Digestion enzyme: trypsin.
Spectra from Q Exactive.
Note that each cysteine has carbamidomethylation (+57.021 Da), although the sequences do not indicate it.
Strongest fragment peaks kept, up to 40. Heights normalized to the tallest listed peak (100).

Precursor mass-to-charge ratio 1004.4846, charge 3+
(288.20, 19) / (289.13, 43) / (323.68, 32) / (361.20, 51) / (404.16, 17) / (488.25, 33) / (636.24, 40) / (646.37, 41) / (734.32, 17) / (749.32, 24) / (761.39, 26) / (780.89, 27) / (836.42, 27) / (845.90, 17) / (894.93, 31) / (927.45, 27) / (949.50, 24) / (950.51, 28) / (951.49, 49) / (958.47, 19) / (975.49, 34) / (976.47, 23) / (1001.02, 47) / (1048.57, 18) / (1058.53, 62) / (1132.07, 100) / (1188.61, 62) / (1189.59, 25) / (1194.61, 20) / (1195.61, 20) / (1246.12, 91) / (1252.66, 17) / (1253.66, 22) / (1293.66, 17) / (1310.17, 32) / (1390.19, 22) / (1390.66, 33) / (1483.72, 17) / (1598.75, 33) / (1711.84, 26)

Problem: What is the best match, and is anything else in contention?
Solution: TMCKDIFDVLVEAGQTIDVDDSRVER
Match confidence: 99%

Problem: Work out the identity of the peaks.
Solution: y20++ at 1132.07; y22++ at 1246.12; y21++ at 1188.61; y19++ at 1058.53; y17++ at 951.49; y18++ at 1001.02; int(CK) at 289.13; y5 at 646.37; b5 at 636.24; y8 at 975.49; y8++ at 488.25; y5++ at 323.68; y23++ at 1310.17; y16++ at 894.93; y14++ at 780.89; y6 at 761.39; y24++ at 1390.19; y8-NH3 at 958.47; b15-NH3++ at 845.90; int(CKD) at 404.16